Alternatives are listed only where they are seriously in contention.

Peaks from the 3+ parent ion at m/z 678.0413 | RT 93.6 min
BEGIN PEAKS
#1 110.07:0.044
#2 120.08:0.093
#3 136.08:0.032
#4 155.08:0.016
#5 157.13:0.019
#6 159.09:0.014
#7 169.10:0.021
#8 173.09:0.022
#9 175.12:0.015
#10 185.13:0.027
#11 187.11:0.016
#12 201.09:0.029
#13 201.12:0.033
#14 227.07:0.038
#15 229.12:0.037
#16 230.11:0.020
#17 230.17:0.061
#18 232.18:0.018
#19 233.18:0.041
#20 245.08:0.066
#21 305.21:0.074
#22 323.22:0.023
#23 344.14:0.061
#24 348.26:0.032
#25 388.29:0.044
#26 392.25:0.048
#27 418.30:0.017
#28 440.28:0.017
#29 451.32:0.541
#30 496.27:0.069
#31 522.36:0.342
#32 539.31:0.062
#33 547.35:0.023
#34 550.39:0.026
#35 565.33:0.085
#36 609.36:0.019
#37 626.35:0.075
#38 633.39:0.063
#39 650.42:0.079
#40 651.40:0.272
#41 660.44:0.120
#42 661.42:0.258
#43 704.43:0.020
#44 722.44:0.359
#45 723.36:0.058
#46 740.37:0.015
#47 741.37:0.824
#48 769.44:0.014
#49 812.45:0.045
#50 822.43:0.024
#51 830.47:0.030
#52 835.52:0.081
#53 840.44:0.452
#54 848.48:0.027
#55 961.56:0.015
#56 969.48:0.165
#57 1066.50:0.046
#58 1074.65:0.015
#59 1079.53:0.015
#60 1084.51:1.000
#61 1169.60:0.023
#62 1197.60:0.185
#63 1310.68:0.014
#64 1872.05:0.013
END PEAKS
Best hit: [TMTpro]-SFSDVEDLLAEAK[TMTpro]
Confidence: 99%
Elemental formula: C78[13C]14H148N16[15N]4O30
Calculated monoisotopic mass: 2031.1021 Da
Precursor mass error: -0.0 ppm
Backbone bonds with an ion: 12 of 12
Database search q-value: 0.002
Taxon: Rattus norvegicus
Cleavage: one end was not made by the enzyme
Peak identities:
ion	m/z
y1	451.32
y2	522.36
y3	651.40
y4	722.44
y5	835.52
b1	392.25
b2	539.31
b3	626.35
b4	741.37
b5	840.44
b6	969.48
b7	1084.51
b8	1197.60
b9	1310.68
y3-18	633.39
y4-18	704.43
b4-18	723.36
b5-18	822.43
b7-18	1066.50
a5	812.45
a8	1169.60
internal-LA-28	157.13
internal-AE-28	173.09
internal-LA	185.13
internal-AE	201.09
internal-VE-28	201.12
internal-ED-18	227.07
internal-VE	229.12
internal-ED	245.08
internal-DVE	344.14
immonium F	120.08
whole tag	305.21

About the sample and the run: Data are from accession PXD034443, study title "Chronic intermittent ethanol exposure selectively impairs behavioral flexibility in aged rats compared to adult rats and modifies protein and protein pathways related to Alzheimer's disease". organism=Rattus norvegicus. Recorded for this sample: material: hippocampus; time: aged (70 weeks old at start); tmt mix: ethanol gavage and water gavage rats; fraction: 22. The enzyme used for digestion was trypsin. The peptides were measured on Q Exactive HF.